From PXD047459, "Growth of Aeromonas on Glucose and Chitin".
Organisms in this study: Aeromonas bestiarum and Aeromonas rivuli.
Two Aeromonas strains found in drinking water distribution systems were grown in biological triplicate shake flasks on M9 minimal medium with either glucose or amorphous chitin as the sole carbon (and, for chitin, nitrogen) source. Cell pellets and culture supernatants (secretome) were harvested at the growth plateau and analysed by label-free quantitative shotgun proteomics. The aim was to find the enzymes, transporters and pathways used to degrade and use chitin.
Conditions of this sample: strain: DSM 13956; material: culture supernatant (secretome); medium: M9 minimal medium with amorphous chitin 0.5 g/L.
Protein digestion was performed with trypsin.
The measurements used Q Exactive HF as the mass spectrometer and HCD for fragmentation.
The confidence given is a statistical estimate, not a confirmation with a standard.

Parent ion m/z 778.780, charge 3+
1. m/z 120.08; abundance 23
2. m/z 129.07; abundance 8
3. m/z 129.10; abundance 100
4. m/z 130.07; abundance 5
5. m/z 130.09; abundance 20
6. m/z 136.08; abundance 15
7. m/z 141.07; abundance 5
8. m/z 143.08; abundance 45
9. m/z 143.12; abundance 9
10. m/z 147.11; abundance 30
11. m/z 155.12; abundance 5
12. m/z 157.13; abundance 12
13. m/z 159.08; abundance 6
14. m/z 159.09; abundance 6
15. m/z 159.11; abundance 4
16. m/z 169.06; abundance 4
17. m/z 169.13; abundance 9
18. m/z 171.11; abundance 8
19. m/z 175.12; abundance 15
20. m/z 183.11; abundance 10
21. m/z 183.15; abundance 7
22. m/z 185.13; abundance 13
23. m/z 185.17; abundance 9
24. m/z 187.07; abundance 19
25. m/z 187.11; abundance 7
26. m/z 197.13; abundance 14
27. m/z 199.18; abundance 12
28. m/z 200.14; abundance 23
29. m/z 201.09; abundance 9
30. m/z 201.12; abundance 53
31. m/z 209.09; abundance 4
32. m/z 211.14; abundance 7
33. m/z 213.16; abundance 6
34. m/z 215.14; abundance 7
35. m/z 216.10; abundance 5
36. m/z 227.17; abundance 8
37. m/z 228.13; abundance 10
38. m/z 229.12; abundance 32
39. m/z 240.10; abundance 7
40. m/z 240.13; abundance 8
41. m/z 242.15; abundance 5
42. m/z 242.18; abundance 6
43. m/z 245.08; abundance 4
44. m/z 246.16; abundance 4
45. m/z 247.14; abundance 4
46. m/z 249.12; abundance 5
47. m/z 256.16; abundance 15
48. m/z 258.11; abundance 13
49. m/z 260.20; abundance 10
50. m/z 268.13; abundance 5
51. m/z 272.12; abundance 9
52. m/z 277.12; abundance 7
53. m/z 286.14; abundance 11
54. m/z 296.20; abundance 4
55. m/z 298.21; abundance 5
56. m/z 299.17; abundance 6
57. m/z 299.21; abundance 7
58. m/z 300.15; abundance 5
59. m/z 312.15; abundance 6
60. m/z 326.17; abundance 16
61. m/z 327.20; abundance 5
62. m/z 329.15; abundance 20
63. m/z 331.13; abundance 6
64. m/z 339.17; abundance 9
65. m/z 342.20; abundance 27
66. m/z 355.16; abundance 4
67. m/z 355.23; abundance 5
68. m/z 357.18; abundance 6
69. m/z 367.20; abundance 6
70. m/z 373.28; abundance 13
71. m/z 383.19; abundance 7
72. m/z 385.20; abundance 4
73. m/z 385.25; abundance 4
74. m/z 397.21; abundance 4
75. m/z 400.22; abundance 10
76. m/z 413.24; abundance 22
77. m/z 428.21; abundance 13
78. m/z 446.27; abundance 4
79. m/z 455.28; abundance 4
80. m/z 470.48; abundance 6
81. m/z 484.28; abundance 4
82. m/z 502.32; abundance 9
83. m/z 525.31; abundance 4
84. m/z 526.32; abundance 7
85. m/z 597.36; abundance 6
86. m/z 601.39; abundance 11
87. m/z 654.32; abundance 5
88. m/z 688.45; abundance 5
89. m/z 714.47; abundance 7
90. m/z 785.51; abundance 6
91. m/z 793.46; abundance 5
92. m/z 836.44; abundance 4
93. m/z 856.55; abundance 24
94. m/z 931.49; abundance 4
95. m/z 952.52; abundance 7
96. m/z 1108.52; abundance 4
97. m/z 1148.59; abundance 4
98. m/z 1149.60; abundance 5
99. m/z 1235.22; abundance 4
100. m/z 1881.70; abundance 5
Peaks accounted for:
m/z 129.10: y1-H2O
m/z 130.09: y1-NH3
m/z 143.08: b2
m/z 147.11: y1
m/z 240.10: internal-AEG-H2O
m/z 242.15: internal-VAA
m/z 242.18: y2-H2O
m/z 256.16: internal-GVV
m/z 258.11: internal-AEG
m/z 260.20: y2
m/z 268.13: internal-EGV-H2O
m/z 272.12: b3
m/z 286.14: internal-EGV
m/z 299.17: internal-QVA
m/z 299.21: internal-VAK
m/z 300.15: internal-LDA
m/z 326.17: internal-PLD
m/z 327.20: internal-GVVA
m/z 329.15: b4
m/z 339.17: internal-EQV-H2O
m/z 355.23: internal-VAAL
m/z 357.18: internal-EQV
m/z 373.28: y3
m/z 400.22: a5
m/z 428.21: b5
m/z 502.32: y4
m/z 601.39: y5
m/z 714.47: y6
m/z 785.51: y7
m/z 856.55: y8
Interpretation: AAEGVVAKPLDAEQVAALVELLK (75%); alternatively AAEGVVAKPLDAEQVAALVELIK (25%)
Measured neutral mass: 2333.318 Da
Likely also present: DIIAILGMDELSEEDKLTVAR (3+), giving y1 175.12, b2 229.12, y2 246.16, b3 342.20, b4 413.24, y4 446.27, b5 526.32